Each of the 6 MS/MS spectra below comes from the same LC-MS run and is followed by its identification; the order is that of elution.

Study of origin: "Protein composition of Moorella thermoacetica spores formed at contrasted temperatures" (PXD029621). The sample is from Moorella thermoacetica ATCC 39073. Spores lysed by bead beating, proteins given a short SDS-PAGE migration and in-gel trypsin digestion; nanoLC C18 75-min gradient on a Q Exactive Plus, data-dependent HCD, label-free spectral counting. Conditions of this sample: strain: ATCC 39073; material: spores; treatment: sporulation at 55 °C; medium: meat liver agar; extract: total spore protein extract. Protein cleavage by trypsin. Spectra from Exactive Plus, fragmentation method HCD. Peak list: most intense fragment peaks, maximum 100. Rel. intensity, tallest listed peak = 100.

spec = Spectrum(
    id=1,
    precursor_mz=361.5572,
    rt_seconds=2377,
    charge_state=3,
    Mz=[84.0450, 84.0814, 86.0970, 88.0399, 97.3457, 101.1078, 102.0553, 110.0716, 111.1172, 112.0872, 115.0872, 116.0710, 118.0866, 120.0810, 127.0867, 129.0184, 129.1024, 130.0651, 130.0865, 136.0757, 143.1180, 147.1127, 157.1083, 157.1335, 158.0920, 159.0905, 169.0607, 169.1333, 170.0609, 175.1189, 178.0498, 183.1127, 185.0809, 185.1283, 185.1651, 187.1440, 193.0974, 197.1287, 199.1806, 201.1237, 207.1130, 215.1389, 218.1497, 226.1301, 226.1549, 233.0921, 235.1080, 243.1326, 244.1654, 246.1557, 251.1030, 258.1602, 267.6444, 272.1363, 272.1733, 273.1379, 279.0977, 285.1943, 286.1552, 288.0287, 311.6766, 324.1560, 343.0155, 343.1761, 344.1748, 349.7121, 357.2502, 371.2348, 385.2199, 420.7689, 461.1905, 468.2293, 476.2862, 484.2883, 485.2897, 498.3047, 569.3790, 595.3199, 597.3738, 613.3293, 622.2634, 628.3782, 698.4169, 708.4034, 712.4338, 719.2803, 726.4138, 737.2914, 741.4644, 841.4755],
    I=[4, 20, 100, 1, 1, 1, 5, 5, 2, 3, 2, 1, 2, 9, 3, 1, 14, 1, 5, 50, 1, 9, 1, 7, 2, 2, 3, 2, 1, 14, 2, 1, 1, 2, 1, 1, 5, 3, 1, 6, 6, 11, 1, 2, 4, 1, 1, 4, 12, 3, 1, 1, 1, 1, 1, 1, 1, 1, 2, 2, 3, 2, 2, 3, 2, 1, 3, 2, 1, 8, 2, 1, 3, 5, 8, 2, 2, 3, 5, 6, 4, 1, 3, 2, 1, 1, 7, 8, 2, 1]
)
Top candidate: LEVIRDLPK - confident, 99%
Fragment matches: 84.0450 -> E-H2O immonium, 84.0814 -> K-NH3 immonium, 86.0970 -> L/I immonium, 88.0399 -> D immonium, 101.1078 -> K immonium, 102.0553 -> E immonium, 112.0872 -> R-NH3 immonium, 129.1024 -> y1-H2O, 130.0865 -> y1-NH3, 147.1127 -> y1, 215.1389 -> a2, 226.1549 -> y2-H2O, 243.1326 -> b2, 244.1654 -> y2, 357.2502 -> y3, 371.2348 -> y6²⁺, 385.2199 -> internal-IRD, 420.7689 -> y7²⁺, 476.2862 -> y8-H2O²⁺, 484.2883 -> internal-VIRD, 485.2897 -> y8²⁺, 498.3047 -> internal-EVIR, 628.3782 -> y5, 698.4169 -> a6, 708.4034 -> b6-H2O, 726.4138 -> b6, 741.4644 -> y6

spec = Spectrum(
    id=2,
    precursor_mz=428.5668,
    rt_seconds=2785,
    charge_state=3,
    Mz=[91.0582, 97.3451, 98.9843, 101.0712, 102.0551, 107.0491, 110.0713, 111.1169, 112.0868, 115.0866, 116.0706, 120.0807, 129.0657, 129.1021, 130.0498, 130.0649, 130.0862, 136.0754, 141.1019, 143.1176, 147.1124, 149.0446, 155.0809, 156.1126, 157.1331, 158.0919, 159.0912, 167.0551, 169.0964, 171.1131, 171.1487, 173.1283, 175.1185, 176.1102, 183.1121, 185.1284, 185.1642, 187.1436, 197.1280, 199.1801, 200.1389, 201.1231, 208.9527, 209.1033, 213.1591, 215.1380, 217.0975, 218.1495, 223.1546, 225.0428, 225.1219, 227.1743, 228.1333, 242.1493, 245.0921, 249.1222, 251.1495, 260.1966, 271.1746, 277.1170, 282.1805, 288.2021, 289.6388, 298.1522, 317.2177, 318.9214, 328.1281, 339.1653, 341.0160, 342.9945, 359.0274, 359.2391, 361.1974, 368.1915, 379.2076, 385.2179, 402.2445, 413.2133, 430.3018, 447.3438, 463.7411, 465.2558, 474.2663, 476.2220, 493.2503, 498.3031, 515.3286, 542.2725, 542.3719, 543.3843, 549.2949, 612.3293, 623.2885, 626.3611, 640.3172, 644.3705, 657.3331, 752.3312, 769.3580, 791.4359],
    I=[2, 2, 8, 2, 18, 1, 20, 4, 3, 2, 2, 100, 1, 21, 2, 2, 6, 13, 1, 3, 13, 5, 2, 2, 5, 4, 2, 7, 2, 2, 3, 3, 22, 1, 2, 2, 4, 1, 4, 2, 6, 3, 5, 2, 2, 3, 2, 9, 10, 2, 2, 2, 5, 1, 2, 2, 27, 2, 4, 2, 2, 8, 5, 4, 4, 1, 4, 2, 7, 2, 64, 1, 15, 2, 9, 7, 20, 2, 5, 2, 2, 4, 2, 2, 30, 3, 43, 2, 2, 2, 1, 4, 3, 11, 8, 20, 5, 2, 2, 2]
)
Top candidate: HLQNFELNLR - confident, 99%
Fragment matches: 101.0712 -> Q immonium, 102.0551 -> E immonium, 110.0713 -> H immonium, 112.0868 -> R-NH3 immonium, 120.0807 -> F immonium, 158.0919 -> y1-NH3, 175.1185 -> y1, 200.1389 -> internal-LN-CO, 223.1546 -> a2, 228.1333 -> internal-LN, 242.1493 -> internal-LQ, 249.1222 -> internal-FE-CO, 251.1495 -> b2, 271.1746 -> y2-NH3, 277.1170 -> internal-FE, 288.2021 -> y2, 361.1974 -> b3-H2O, 379.2076 -> b3, 385.2179 -> y3-NH3, 402.2445 -> y3, 465.2558 -> a4, 476.2220 -> b4-NH3, 493.2503 -> b4, 498.3031 -> y4-NH3, 515.3286 -> y4, 623.2885 -> b5-NH3, 626.3611 -> y5-H2O, 640.3172 -> b5, 644.3705 -> y5, 752.3312 -> b6-NH3, 769.3580 -> b6, 791.4359 -> y6

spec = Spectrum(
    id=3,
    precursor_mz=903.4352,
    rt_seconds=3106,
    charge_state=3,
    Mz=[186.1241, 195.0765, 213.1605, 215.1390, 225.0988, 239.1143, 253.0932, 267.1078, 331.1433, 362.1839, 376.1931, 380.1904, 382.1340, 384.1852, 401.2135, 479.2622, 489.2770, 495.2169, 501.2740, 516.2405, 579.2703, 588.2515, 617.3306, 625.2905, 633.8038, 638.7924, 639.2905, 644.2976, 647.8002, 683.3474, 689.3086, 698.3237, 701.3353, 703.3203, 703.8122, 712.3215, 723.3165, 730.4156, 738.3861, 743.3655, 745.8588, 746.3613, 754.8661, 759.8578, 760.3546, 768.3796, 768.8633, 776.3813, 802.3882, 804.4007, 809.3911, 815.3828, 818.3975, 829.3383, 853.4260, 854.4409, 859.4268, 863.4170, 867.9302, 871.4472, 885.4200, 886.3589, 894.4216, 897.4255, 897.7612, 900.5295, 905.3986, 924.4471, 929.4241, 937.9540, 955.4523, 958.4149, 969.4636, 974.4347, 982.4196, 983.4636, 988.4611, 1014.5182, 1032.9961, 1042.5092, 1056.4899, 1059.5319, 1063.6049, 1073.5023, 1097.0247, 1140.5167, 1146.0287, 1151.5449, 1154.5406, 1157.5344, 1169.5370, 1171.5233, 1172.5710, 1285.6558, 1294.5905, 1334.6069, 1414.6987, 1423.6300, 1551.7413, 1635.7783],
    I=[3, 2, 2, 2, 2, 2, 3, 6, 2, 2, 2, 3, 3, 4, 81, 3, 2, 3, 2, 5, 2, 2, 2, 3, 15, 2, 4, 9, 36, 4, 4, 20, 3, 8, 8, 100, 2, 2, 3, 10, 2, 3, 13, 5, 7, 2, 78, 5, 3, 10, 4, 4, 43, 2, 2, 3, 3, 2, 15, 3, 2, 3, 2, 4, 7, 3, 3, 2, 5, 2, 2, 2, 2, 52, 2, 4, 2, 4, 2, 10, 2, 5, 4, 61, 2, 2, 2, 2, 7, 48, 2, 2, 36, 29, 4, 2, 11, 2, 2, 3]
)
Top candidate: AMNDRINNLDHELVVAC[+57.0215]VQDPER - confident, 99%
Fragment matches: 213.1605 -> internal-LV, 225.0988 -> internal-DH-CO, 239.1143 -> internal-HE-CO, 253.0932 -> internal-DH, 267.1078 -> internal-HE, 331.1433 -> internal-VAC[+57.0215], 362.1839 -> internal-HEL-H2O, 380.1904 -> internal-HEL, 382.1340 -> internal-DHE, 384.1852 -> y3-NH3, 401.2135 -> y3, 479.2622 -> internal-HELV, 495.2169 -> internal-LDHE, 516.2405 -> y4, 579.2703 -> b10²⁺, 588.2515 -> b5, 638.7924 -> b11-H2O²⁺, 639.2905 -> b11-NH3²⁺, 644.2976 -> y5, 647.8002 -> b11²⁺, 701.3353 -> b6, 703.3203 -> b12-H2O²⁺, 703.8122 -> b12-NH3²⁺, 712.3215 -> b12²⁺, 743.3655 -> y6, 759.8578 -> b13-H2O²⁺, 760.3546 -> b13-NH3²⁺, 768.8633 -> b13²⁺, 776.3813 -> y13²⁺, 809.3911 -> b14-H2O²⁺, 815.3828 -> b7, 818.3975 -> b14²⁺, 867.9302 -> b15²⁺, 897.4255 -> parent-H2O³⁺, 897.7612 -> parent-NH3³⁺, 929.4241 -> b8, 974.4347 -> y8, 983.4636 -> b17²⁺, 1014.5182 -> a9, 1032.9961 -> b18²⁺, 1042.5092 -> b9, 1073.5023 -> y9, 1097.0247 -> b19²⁺, 1140.5167 -> b10-NH3, 1146.0287 -> b20-NH3²⁺, 1154.5406 -> b20²⁺, 1157.5344 -> b10, 1172.5710 -> y10, 1285.6558 -> y11, 1294.5905 -> b11, 1414.6987 -> y12, 1423.6300 -> b12, 1635.7783 -> b14

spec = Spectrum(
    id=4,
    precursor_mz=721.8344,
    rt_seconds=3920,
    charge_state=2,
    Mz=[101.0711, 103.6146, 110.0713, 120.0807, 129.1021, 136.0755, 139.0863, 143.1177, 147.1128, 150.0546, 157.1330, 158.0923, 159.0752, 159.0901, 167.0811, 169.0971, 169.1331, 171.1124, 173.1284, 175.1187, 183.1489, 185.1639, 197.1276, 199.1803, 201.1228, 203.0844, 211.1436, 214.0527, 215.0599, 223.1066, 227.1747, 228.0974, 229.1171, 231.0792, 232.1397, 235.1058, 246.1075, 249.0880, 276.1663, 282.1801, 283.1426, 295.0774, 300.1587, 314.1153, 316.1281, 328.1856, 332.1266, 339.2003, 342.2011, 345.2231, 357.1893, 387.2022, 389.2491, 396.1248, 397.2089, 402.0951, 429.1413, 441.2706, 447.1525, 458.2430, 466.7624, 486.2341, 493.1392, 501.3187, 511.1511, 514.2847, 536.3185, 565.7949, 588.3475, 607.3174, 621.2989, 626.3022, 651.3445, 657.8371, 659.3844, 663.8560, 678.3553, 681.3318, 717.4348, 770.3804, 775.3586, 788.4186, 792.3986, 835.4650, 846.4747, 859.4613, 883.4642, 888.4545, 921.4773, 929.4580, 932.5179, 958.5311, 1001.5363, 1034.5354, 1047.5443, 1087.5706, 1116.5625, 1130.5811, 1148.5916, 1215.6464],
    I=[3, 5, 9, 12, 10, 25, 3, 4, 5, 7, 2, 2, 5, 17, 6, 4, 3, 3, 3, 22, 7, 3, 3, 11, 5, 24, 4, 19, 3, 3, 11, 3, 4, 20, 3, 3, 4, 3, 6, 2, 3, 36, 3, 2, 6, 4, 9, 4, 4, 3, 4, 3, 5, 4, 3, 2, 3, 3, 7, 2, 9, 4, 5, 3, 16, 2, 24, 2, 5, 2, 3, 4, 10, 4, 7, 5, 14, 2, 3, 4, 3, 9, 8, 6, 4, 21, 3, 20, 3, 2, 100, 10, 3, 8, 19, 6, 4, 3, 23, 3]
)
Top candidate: M[+15.9949]M[+15.9949]TDPIADFLTR - confident, 99%
Fragment matches: 120.0807 -> F immonium, 158.0923 -> y1-NH3, 175.1187 -> y1, 231.0792 -> b2-CH4SO, 276.1663 -> y2, 282.1801 -> internal-PIA, 295.0774 -> b2, 332.1266 -> b3-CH4SO, 389.2491 -> y3, 396.1248 -> b3, 397.2089 -> internal-DPIA, 447.1525 -> b4-CH4SO, 466.7624 -> y8²⁺, 493.1392 -> b4-H2O, 511.1511 -> b4, 536.3185 -> y4, 565.7949 -> y10-H2O²⁺, 651.3445 -> y5, 835.4650 -> y7, 932.5179 -> y8, 1047.5443 -> y9, 1130.5811 -> y10-H2O, 1148.5916 -> y10
Likely interfering peptide: LLVDLPAVAYPDR (2+, m/z 721.41): 227.1747 -> b2, 441.2706 -> b4, 621.2989 -> y5, 888.4545 -> y8, 1001.5363 -> y9, 1116.5625 -> y10

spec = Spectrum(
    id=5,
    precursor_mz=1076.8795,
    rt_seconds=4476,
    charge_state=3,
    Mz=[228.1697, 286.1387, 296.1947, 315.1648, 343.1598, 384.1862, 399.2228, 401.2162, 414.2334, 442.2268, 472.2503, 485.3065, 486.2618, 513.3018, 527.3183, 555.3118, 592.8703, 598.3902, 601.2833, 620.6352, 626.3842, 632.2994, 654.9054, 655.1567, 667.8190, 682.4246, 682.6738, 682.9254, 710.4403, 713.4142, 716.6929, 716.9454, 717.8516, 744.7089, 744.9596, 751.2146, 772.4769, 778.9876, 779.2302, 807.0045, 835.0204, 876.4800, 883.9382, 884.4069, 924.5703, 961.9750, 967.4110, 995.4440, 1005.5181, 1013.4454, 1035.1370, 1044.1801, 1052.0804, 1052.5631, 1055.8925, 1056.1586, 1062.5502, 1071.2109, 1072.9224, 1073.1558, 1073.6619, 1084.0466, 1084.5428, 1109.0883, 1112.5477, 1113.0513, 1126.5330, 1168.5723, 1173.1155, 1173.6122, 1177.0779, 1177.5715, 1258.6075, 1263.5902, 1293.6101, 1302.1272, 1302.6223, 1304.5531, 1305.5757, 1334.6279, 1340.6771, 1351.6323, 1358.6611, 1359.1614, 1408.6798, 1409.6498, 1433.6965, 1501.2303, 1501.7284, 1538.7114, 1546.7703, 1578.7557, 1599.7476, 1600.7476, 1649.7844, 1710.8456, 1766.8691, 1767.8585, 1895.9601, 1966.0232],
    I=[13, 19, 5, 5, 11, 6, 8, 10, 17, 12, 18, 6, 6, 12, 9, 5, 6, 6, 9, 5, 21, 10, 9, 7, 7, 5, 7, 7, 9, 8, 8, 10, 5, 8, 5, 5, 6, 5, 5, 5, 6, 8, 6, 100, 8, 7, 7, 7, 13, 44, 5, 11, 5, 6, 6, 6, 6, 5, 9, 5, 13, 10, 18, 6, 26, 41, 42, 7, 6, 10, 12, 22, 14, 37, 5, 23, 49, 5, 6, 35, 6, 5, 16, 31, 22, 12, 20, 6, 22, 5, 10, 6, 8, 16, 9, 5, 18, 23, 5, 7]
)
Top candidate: VKGEVLSYEGPFGVGYLVAHLEPGEEAPER - confident, 99%
Fragment matches: 228.1697 -> b2, 286.1387 -> internal-GEV, 315.1648 -> internal-KGE, 384.1862 -> y3-NH3, 399.2228 -> internal-GEVL, 401.2162 -> y3, 414.2334 -> b4, 472.2503 -> y4, 485.3065 -> a5, 513.3018 -> b5, 598.3902 -> a6, 601.2833 -> y5, 626.3842 -> b6, 632.2994 -> y11²⁺, 667.8190 -> y12²⁺, 713.4142 -> b7, 876.4800 -> b8, 883.9382 -> y16²⁺, 884.4069 -> y8, 961.9750 -> y18²⁺, 995.4440 -> y9-H2O, 1005.5181 -> b9, 1013.4454 -> y9, 1062.5502 -> b10, 1071.2109 -> parent-NH3³⁺, 1084.0466 -> y20²⁺, 1084.5428 -> y20²⁺ 13C, 1112.5477 -> y21²⁺, 1113.0513 -> y21²⁺ 13C, 1126.5330 -> y10, 1168.5723 -> y22-NH3²⁺, 1173.1155 -> b22²⁺, 1173.6122 -> b22²⁺ 13C, 1177.0779 -> y22²⁺, 1177.5715 -> y22²⁺ 13C, 1258.6075 -> y23²⁺, 1263.5902 -> y11, 1293.6101 -> y24-NH3²⁺, 1302.1272 -> y24²⁺, 1302.6223 -> y24²⁺ 13C, 1334.6279 -> y12, 1358.6611 -> y25²⁺, 1359.1614 -> y25²⁺ 13C, 1433.6965 -> y13, 1501.2303 -> y28²⁺, 1546.7703 -> y14, 1766.8691 -> y16, 1767.8585 -> y16 13C, 1966.0232 -> b19

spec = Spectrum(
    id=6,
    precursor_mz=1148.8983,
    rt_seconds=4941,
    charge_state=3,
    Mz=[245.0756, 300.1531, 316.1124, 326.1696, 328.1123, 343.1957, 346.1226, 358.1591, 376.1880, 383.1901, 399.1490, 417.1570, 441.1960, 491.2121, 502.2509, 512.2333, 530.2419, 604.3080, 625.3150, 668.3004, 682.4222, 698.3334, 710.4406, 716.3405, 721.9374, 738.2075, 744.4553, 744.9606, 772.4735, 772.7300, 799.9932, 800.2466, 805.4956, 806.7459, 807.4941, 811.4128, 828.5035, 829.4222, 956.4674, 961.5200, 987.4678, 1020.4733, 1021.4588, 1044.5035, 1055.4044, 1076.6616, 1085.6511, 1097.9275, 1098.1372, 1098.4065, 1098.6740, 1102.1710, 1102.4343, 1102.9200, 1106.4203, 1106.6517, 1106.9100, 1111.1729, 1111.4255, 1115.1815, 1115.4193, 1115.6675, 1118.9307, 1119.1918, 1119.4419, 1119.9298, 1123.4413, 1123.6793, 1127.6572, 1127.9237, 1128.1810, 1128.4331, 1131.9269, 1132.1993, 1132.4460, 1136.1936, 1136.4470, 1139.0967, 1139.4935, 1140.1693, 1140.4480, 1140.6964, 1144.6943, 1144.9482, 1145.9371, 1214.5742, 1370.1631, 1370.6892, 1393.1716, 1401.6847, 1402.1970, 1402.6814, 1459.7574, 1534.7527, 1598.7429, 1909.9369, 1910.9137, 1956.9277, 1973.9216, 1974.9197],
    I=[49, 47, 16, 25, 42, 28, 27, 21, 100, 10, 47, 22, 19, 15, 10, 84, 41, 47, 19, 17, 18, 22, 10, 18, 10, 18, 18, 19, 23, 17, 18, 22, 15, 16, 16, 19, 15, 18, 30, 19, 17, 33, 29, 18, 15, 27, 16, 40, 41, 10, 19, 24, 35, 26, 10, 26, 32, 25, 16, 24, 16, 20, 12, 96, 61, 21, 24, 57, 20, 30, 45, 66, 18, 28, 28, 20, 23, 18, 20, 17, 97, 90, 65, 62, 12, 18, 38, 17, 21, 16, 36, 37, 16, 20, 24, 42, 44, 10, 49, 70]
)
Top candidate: IADETIGTTVDEILPYLEEKGHPALTM[+15.9949]DPIM[+15.9949] - probable, 90%
Fragment matches: 300.1531 -> b3, 376.1880 -> y3, 491.2121 -> y4, 502.2509 -> a5, 512.2333 -> b5-H2O, 530.2419 -> b5, 625.3150 -> b6-H2O, 956.4674 -> y9-CH4SO, 987.4678 -> y17²⁺, 1020.4733 -> y9, 1393.1716 -> y25-NH3²⁺, 1401.6847 -> y25²⁺, 1402.1970 -> y25²⁺ 13C, 1909.9369 -> y17-CH4SO, 1973.9216 -> y17, 1974.9197 -> y17 13C